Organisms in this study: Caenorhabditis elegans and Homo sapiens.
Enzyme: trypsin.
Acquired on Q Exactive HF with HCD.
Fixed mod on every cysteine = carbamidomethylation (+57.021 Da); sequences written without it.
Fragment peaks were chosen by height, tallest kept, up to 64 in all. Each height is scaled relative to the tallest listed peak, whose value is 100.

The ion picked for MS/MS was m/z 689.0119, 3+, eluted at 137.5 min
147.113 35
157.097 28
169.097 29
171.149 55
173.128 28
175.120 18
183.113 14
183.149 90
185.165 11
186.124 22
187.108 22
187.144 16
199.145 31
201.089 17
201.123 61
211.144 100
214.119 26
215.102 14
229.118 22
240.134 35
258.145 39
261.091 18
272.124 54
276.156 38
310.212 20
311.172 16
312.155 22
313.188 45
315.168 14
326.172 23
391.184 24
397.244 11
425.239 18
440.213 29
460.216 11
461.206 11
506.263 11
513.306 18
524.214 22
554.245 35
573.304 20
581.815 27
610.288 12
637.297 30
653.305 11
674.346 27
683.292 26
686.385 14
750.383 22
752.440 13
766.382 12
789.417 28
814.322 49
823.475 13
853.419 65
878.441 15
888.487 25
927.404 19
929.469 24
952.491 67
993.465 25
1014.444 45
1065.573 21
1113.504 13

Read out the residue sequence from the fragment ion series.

From precursor m/z 689.0119 and charge 3+, the neutral mass comes to 2064.014 Da.

y fragments, read from the C-terminus, starting with one water and one proton (19.018):
y1 147.113: +128.095 = K
y2 276.156: +129.043 = E
y3 391.184: +115.028 = D
y4 554.245: +163.061 = Y
y5 683.292: +129.047 = E
y6 814.322: +131.030 = M
y7 927.404: +113.082 = L/I
y8 1014.444: +87.040 = S
y9 1113.504: +99.060 = V
From the last y ion up to MH+: 951.52 = unidentified residues

Start at 1.007 (a proton) and follow the b series from the N-terminus:
b2 199.145: +198.138 = perhaps V + V
b3 313.188: +114.043 = N
b5 513.306: +200.118 = a mass that would fit L/I + S, or T + V
b 752.440: +239.134 = unidentified residues
b 823.475: +71.035 = A

From b 823.475, y 1113.504 and the neutral mass: 129.05 = E

Partial sequence: <gap 198.138>N<gap 200.118><gap 239.134>AEVSLMEYDEK. L stands for leucine or isoleucine, which have the same mass.

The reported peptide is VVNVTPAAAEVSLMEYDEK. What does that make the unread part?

VV accounts for the 198.138 gap (calc. 198.137).
VT accounts for the 200.118 gap (calc. 200.116).
PAA accounts for the 239.134 gap (calc. 239.127).
The peptide's calculated mass is 2064.009 Da.

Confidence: very strong
What each peak is: {"y1": 147.11, "y2": 276.16, "y3": 391.18, "y4": 554.25, "y5": 683.29, "y6": 814.32, "y7": 927.40, "y8": 1014.44, "y9": 1113.50, "b2": 199.15, "b3": 313.19, "b5": 513.31, "b8": 752.44, "b9": 823.48, "b10": 952.49, "y2-H2O": 258.15, "a2": 171.15, "internal AAA": 214.12, "internal PAA": 240.13, "internal AAE": 272.12, "internal PAAA": 311.17, "internal NVT": 315.17, "internal PAAAE": 440.21, "internal SLME": 461.21}